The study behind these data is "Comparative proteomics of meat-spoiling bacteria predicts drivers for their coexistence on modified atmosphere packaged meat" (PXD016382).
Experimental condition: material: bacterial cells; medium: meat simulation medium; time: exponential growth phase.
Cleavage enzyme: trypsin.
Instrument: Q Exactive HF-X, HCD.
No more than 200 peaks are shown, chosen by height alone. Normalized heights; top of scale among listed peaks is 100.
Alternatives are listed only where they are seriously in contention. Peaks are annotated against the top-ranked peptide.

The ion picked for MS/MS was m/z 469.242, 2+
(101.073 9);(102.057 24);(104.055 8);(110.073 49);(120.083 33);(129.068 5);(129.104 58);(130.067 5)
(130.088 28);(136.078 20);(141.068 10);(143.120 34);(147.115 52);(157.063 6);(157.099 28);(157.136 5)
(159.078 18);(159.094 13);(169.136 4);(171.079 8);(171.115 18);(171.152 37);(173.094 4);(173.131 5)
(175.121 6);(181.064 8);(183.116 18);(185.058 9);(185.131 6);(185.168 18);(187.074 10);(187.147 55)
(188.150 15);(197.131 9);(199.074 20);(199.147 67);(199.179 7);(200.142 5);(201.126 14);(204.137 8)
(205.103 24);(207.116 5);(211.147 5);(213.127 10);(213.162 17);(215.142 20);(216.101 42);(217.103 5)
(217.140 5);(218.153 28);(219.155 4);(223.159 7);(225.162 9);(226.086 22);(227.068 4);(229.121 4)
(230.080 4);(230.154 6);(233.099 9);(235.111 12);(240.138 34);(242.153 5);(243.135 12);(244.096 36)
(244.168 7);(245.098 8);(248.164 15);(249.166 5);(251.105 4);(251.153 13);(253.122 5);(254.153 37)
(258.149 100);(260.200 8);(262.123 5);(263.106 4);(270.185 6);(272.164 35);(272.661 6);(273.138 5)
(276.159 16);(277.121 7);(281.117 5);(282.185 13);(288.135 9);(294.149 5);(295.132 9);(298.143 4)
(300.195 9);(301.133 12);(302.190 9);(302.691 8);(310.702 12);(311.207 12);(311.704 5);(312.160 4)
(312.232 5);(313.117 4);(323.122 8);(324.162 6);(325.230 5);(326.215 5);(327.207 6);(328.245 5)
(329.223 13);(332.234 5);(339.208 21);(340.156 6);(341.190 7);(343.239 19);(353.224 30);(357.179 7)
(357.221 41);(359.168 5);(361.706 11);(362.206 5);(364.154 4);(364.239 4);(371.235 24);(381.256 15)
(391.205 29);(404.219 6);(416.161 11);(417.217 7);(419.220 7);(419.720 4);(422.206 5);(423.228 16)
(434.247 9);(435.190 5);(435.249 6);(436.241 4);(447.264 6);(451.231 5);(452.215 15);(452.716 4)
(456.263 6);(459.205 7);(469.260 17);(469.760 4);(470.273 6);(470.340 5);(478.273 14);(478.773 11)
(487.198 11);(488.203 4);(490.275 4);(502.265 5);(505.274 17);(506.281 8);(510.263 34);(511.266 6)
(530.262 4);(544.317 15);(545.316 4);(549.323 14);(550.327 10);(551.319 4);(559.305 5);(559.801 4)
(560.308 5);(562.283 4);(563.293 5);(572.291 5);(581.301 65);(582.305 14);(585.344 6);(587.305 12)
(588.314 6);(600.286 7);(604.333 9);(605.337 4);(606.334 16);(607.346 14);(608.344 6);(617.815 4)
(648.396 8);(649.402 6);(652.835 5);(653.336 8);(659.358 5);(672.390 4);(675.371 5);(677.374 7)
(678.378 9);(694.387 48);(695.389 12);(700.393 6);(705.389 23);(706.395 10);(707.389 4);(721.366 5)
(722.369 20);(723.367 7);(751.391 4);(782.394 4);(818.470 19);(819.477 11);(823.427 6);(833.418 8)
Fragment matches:
147.12 → y1 +K
276.16 → y2 +E
423.23 → y3 +F
510.26 → y4 +S
581.30 → y5 +A
694.39 → y6 +L
823.43 → y7 +E
244.10 → b2 +NE
357.18 → b3 +L
129.10 → y1-H2O
130.09 → y1-NH3
258.15 → y2-H2O
563.29 → y5-H2O
226.09 → b2-H2O
227.07 → b2-NH3
340.16 → b3-NH3
216.10 → a2
254.15 → LAS-H2O internal
272.16 → LAS internal
364.15 → SFE internal
435.19 → ASFE internal
102.06 → immonium E
120.08 → immonium F
217.10 → a2 iso1
245.10 → b2 iso1
511.27 → y4 iso1
582.31 → y5 iso1
695.39 → y6 iso1
ID: NELASFEK
Assignment confidence: almost certain, 99%
PTMs: none | Monoisotopic mass: 936.4553 Da | Share of listed intensity explained: 29% | Cleavages seen: 7 of 7 | Protein match: Leucine--tRNA ligase (leuS, A0AAW8RHJ0) | Location: 510-517 | Species: Carnobacterium divergens